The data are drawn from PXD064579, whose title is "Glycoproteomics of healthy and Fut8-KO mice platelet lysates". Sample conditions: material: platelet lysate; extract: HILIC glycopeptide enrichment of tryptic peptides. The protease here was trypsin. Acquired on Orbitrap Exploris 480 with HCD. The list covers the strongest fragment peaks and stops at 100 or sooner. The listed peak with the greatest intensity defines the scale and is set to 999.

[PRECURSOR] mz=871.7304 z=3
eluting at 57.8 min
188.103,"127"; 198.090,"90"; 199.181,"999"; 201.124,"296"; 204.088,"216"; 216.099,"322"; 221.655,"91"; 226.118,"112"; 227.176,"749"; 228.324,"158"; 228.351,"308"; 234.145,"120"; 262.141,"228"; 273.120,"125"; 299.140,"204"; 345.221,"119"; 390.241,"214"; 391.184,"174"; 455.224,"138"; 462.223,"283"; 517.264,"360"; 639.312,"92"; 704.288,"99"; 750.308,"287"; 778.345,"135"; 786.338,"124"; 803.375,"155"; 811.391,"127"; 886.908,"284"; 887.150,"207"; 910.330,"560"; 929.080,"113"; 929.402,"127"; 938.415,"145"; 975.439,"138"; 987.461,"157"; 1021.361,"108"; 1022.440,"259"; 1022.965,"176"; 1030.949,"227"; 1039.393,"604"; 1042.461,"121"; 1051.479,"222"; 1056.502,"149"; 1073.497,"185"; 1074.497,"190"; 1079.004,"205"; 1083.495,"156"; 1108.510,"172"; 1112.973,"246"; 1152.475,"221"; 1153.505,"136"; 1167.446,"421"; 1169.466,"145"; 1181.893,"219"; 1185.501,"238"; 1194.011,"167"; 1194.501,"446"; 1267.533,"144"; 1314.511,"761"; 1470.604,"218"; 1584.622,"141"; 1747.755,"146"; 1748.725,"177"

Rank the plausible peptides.
LLYYANKYNGVFQEC(cam)C(cam)QAEDK
Reliability: confident

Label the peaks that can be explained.
199.181  a2
227.176  b2
262.141  y2
390.241  b3
391.184  y3
462.223  y4
750.308  y6
929.402  y15-H2O^2
938.415  y15^2
1022.440  y17-NH3^2
1030.949  y17^2
1039.393  y8
1167.446  y9
1185.501  y19-NH3^2
1194.011  y19^2
1314.511  y10
1470.604  y12

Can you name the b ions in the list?
b2 and b3.

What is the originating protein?
Albumin (ALB, P02769, Bos taurus), residues 177 to 197.

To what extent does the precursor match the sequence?
The theoretical value, m/z 871.7298, yields a relative error of +0.7 ppm.

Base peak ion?
The peak at m/z 199.181 is assigned to a2, which represents the first 2 residues (LL), charge 1+, minus CO.